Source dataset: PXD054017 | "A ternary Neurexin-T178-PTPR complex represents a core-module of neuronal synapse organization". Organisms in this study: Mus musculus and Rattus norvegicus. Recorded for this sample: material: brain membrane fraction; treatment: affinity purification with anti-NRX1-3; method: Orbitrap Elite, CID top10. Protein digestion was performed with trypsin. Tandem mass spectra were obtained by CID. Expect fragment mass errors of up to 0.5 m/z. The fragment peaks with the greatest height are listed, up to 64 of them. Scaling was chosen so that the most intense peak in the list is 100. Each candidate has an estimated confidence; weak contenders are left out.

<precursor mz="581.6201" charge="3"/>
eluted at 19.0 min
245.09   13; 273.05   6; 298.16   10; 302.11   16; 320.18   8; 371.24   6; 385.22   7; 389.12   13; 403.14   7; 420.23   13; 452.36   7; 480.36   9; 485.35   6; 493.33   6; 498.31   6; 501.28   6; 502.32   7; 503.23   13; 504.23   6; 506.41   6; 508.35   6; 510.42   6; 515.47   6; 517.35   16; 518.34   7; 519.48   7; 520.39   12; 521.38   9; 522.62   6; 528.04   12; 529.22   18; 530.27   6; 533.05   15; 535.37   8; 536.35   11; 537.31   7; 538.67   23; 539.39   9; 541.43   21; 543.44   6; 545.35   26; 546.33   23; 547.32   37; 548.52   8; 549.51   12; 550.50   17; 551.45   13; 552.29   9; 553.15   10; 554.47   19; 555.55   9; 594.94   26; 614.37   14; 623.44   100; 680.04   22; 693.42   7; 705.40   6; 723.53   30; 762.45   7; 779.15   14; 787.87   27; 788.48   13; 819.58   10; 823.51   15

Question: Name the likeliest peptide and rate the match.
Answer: PAESIGGPGGTGGGGSGGSKR
Confidence: 0.98

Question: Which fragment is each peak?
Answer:
- 705.40: y8
- 762.45: y9
- 819.58: y10
- 594.94: y15 2+
- 623.44: y16 2+
- 680.04: y17 2+
- 723.53: y18 2+
- 787.87: y19 2+
- 549.51: y20 3+
- 298.16: b3
- 385.22: b4
- 498.31: b5
- 823.51: y20 2+ or b10

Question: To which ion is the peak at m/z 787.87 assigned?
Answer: m/z 787.87 = y19 2+; the last 19 residues (ESIGGPGGTGGGGSGGSKR), charge 2+.

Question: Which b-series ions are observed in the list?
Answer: b3, b4 and b5.